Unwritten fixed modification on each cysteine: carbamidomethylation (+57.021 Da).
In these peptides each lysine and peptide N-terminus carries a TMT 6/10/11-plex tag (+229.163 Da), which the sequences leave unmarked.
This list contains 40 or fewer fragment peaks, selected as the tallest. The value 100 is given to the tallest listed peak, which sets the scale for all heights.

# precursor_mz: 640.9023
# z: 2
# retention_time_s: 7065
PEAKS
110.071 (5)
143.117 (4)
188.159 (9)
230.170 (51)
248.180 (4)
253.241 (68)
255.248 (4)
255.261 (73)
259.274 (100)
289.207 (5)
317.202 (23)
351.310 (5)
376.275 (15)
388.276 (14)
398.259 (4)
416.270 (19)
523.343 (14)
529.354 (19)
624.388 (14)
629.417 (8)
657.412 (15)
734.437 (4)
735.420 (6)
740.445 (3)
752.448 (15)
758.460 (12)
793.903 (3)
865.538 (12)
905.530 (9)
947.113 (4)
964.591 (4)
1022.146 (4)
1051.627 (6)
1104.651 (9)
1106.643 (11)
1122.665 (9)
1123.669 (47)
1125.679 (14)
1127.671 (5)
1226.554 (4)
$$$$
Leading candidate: SVLQTFK - 0.99
Formula: C54[13C]8H103N11[15N]2O15; Precursor error: -0.4 ppm; Share of listed intensity explained: 40%; Backbone bonds with an ion: 6 of 6; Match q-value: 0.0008; Source protein: alanine transaminase (MGAL_10B047857, A0A8B6EIW3)
Annotation: 230.170 [intact tag] | 289.207 [a1+] | 317.202 [b1+] | 376.275 [y1+] | 388.276 [a2+] | 398.259 [b2-H2O+] | 416.270 [b2+] | 523.343 [y2+] | 529.354 [b3+] | 624.388 [y3+] | 629.417 [a4+] | 657.412 [b4+] | 734.437 [y4-H2O+] | 735.420 [y4-NH3+] | 740.445 [b5-H2O+] | 752.448 [y4+] | 758.460 [b5+] | 865.538 [y5+] | 905.530 [b6+]

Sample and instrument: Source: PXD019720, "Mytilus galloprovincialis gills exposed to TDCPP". The biological material was derived from Mytilus galloprovincialis. Experimental condition: run type: fraction series; material: gills; mixed conditions: control, solvent control (acetone) and TDCPP 10 µg/L at 7 and 28 days; extract: high pH reversed-phase peptide fraction; fraction: fraction 8. Protein cleavage by trypsin. The instrument used was LTQ Orbitrap Elite.